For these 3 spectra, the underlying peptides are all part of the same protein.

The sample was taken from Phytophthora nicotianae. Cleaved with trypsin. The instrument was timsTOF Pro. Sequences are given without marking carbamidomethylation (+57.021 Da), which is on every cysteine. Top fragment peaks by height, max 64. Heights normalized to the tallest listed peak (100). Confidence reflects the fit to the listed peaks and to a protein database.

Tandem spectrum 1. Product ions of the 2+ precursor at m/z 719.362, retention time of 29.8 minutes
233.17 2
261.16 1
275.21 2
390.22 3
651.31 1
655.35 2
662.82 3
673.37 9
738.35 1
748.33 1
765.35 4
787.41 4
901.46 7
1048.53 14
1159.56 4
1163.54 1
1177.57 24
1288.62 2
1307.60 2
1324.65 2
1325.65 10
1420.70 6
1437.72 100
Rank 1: LFEFNNPWDKK [secure, 99%]
Peak annotations:
m/z 1437.72: prec
m/z 1177.57: y9
m/z 1048.53: y8
m/z 673.37: y5
m/z 901.46: y7
m/z 787.41: y6
m/z 1159.56: y9-H2O
m/z 765.35: b6
m/z 662.82: y10^2
m/z 655.35: y5-H2O
m/z 1307.60: y10-NH3
m/z 1324.65: y10
m/z 233.17: a2
m/z 275.21: y2
m/z 651.31: b5
m/z 748.33: b6-NH3
m/z 261.16: b2

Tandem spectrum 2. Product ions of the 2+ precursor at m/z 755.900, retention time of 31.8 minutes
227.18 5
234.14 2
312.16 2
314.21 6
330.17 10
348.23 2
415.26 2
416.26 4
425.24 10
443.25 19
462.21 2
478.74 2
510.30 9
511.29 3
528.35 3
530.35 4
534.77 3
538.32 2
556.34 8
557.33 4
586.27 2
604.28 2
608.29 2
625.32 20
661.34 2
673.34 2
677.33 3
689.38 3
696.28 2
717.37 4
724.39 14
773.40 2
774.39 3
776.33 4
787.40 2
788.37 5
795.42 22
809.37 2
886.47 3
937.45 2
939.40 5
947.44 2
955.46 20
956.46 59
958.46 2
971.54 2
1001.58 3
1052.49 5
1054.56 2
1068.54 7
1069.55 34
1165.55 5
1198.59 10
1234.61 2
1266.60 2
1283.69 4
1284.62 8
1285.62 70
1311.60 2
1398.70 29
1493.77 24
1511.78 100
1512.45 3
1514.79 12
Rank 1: ILSEICAVDYISK [secure, 99%]
Peak annotations:
m/z 795.42: y7
m/z 625.32: y5
m/z 955.46: y8
m/z 443.25: b4
m/z 724.39: y6
m/z 425.24: b4-H2O
m/z 510.30: y4
m/z 556.34: b5
m/z 1284.62: y11
m/z 1068.54: y9
m/z 314.21: b3
m/z 227.18: b2
m/z 886.47: b8
m/z 534.77: y9^2
m/z 1266.60: y11-H2O
m/z 937.45: y8-H2O
m/z 415.26: a4
m/z 234.14: y2
m/z 787.40: b7
m/z 608.29: y5-NH3
m/z 538.32: b5-H2O

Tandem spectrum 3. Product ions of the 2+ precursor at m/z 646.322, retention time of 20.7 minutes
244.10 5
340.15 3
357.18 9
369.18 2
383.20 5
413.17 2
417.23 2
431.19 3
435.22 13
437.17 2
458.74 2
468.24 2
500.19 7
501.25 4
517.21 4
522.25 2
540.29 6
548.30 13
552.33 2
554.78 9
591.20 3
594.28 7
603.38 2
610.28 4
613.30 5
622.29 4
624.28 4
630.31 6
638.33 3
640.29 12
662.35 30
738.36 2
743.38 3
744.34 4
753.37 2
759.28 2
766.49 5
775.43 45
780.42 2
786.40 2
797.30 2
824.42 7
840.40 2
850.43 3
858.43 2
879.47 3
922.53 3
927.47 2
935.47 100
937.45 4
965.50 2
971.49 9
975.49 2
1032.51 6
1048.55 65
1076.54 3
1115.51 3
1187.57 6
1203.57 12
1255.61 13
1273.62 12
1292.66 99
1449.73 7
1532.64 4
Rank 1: NELCINISSNK [secure, 99%]
Peak annotations:
m/z 935.47: y8
m/z 1048.55: y9
m/z 775.43: y7
m/z 662.35: y6
m/z 548.30: y5
m/z 435.22: y4
m/z 357.18: b3
m/z 744.34: b6
m/z 501.25: internal LCIN
m/z 517.21: b4
m/z 340.15: b3-NH3
m/z 840.40: b7-NH3
m/z 468.24: y8^2

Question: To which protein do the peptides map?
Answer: NADH dehydrogenase subunit 9 (nad9, A0A222AK38).

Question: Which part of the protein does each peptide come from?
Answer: NELCINISSNK (25-35), ILSEICAVDYISK (53-65), LFEFNNPWDKK (175-185).

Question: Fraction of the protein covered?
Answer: Together they cover 35 out of 188 residues (19%).